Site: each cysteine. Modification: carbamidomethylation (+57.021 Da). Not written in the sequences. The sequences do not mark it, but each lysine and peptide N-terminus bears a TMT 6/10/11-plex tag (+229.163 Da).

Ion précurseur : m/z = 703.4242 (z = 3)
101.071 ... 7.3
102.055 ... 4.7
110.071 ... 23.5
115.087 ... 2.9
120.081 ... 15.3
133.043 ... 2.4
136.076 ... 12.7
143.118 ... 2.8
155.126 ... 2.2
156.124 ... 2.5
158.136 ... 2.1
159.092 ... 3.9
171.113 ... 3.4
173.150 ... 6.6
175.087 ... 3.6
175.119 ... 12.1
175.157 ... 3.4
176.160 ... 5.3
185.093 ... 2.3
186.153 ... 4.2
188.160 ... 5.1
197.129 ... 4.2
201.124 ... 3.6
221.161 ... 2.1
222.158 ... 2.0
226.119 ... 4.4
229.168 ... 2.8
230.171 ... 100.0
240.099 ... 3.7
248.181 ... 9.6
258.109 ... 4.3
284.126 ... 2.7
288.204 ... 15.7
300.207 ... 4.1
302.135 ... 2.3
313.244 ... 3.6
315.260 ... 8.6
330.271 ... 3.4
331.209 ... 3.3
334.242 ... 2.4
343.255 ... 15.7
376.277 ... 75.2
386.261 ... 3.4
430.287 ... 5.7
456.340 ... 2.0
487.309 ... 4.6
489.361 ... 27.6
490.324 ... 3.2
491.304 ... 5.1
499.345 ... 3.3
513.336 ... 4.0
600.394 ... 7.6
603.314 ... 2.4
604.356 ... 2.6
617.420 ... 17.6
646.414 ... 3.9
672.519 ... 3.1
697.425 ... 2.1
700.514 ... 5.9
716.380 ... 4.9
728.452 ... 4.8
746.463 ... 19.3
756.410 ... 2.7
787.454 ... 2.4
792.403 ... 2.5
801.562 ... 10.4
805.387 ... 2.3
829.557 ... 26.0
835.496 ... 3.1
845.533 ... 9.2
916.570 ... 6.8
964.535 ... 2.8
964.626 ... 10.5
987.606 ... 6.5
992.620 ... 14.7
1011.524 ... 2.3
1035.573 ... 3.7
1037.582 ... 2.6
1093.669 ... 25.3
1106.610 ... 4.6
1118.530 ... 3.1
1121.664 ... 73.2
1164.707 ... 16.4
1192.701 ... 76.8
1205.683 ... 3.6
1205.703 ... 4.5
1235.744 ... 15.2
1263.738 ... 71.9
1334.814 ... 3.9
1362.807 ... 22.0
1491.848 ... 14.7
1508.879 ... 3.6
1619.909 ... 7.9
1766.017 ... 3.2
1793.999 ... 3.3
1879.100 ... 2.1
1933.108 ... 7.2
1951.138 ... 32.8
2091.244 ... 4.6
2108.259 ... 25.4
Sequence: LKEYEAAVEQLK
How sure: 0.99
PTMs: only the fixed ones | Elemental formula: C88[13C]12H165N18[15N]3O27 | Calculated mass: 2107.2497 Da | Stretches of unproven order: none
Labelled peaks:
101.07	Imm-Q
102.06	Imm-E
136.08	Imm-Y
143.12	AV-CO internal
171.11	AV internal
230.17	cleaved tag
240.10	EQ-H2O internal
258.11	EQ internal
315.26	a1
343.26	b1
376.28	y1
487.31	KE internal
489.36	y2
600.39	y3-NH3
617.42	y3
672.52	a2
697.43	prec-H2O^3
700.51	b2
728.45	y4-H2O
746.46	y4
801.56	a3
829.56	b3
845.53	y5
916.57	y6
964.63	a4
987.61	y7
992.62	b4
1093.67	a5
1121.66	b5
1164.71	a6
1192.70	b6
1235.74	a7
1263.74	b7
1334.81	a8
1362.81	b8
1491.85	b9
1619.91	b10
1766.02	y11
2108.26	prec

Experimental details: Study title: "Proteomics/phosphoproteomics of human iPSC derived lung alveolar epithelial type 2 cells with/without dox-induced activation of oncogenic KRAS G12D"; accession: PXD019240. Sample origin: Homo sapiens. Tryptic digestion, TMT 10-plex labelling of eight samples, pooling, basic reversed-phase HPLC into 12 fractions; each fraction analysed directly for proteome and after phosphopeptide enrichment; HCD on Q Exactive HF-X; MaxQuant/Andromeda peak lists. Sample details: strain: iPSC line with NKX2-1 GFP and SFTPC tdTomato reporters; material: iPSC-derived alveolar epithelial type 2 cells; genotype: doxycycline-inducible KRAS G12D in AAVS1; extract: whole proteome; tmt mix: doxycycline vs vehicle. enzyme=trypsin. Note that the instrument was Q Exactive HF-X. Multiply charged fragments may be listed at their singly charged m/z, since the data were charge-deconvoluted.